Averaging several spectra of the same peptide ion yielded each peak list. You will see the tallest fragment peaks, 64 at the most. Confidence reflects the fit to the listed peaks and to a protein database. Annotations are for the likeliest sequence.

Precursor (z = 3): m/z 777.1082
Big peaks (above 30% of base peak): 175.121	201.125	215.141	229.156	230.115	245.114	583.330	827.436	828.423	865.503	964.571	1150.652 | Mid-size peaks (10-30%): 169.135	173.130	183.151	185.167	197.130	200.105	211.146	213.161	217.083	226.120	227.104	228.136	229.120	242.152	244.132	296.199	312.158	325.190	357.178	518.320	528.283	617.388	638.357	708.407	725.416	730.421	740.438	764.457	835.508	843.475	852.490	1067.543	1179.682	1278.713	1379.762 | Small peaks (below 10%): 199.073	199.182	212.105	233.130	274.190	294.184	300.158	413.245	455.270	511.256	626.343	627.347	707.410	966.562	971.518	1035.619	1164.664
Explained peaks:
y1	175.121
a2	185.167
b2	213.161
y2	274.190
y4	518.320
y5	617.388
PLTQW internal	626.343
b7	740.438
y6	764.457
y7	865.503
y8	964.571
y9	1150.652
b11	1179.682
y10	1278.713
y11	1379.762
Call: IVKVDGQPLTQWVTFVMLVR
Estimated probability: 0.99
Competing matches: n/a
PTMs: none; Chemical formula: C109H177N27O27S; Monoisotopic mass: 2328.3028 Da; Explained intensity: 32%; Protein match: Regulator of sigma-E protease RseP (rseP, P0AEH1); Taxon: Escherichia coli

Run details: The biological material was derived from Escherichia coli. Note that fragmentation was by HCD.